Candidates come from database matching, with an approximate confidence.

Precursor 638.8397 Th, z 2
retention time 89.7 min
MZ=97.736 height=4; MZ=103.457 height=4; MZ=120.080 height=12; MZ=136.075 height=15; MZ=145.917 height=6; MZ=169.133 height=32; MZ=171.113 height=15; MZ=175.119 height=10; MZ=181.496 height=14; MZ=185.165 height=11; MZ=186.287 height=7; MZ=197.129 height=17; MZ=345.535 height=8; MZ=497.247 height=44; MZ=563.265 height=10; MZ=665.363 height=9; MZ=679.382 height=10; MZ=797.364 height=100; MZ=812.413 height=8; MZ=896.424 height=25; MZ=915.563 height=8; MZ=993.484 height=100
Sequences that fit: {"LGLPVSFLC[Carbamidomethyl]DR": 0.99}
Modified residues: carbamidomethylation on C9
Formula: C57H93N15O16S
Calculated mass: 1275.6645 Da
Mass error: +0.2 ppm
Explained intensity: 78%
Cleavages seen: 6 of 10
Taxon: Toxoplasma gondii
Measured neutral mass: 1275.665 Da
Order not fixed by the main ion series: L1-G2, S6-F7, L8-D10
Fragment assignments: 120.080 (imm F), 169.133 (internal-PV-CO), 171.113 (b(2)), 175.119 (y(1)), 197.129 (internal-PV), 497.247 (y(8)²⁺), 563.265 (y(4)), 797.364 (y(6)), 896.424 (y(7)), 993.484 (y(8))

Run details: Source species: Toxoplasma gondii ME49. Experimental condition: strain: ME49; extract: in-gel tryptic digest. The peptides come from proteins digested with trypsin. The mass spectrometer used for acquisition was Orbitrap Eclipse.